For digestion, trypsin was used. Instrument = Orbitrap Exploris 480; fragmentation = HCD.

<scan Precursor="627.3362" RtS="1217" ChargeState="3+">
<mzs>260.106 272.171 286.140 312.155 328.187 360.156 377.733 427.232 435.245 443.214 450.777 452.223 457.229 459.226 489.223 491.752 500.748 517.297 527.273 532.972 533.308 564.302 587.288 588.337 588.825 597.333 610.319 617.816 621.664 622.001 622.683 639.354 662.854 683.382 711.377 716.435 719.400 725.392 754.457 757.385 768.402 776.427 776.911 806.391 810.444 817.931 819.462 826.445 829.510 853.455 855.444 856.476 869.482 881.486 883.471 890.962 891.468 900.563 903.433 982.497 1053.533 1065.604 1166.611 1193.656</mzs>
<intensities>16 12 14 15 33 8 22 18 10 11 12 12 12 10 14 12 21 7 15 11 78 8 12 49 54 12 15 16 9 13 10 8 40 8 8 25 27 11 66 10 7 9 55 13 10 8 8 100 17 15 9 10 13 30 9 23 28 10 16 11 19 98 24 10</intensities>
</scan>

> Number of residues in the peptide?
Peptide length = 16 residues.

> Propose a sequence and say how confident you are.
VEVDLMQPVDPEKKPR
Confidence: 0.99

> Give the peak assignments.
[(260.11, "internal-MQ"), (272.17, "y2"), (312.16, "internal-PVD"), (328.19, "b3"), (360.16, "internal-DLM"), (377.73, "y6 2+"), (435.25, "y7 2+"), (443.21, "b4"), (457.23, "internal-EVDL"), (459.23, "internal-VDLM"), (533.31, "y9 2+"), (588.34, "y10-H2O 2+"), (588.83, "y10-NH3 2+"), (597.33, "y10 2+"), (621.66, "precursor-NH3 3+"), (622.00, "precursor-NH3 3+ isotope"), (662.85, "y11 2+"), (719.40, "y12 2+"), (754.46, "y6"), (768.40, "y13-NH3 2+"), (776.91, "y13 2+"), (817.93, "y14-NH3 2+"), (826.45, "y14 2+"), (853.46, "b15 2+"), (869.48, "y7"), (890.96, "y15 2+"), (891.47, "y15 2+ isotope"), (1065.60, "y9"), (1193.66, "y10")]

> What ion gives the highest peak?
It is y14 2+ at m/z 826.445: the last 14 residues (VDLMQPVDPEKKPR), charge 2+.

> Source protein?
VOC domain-containing protein (MXAN_3575, Q1D6F8), residues 86 to 101.

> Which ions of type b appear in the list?
b3, b4 and b15.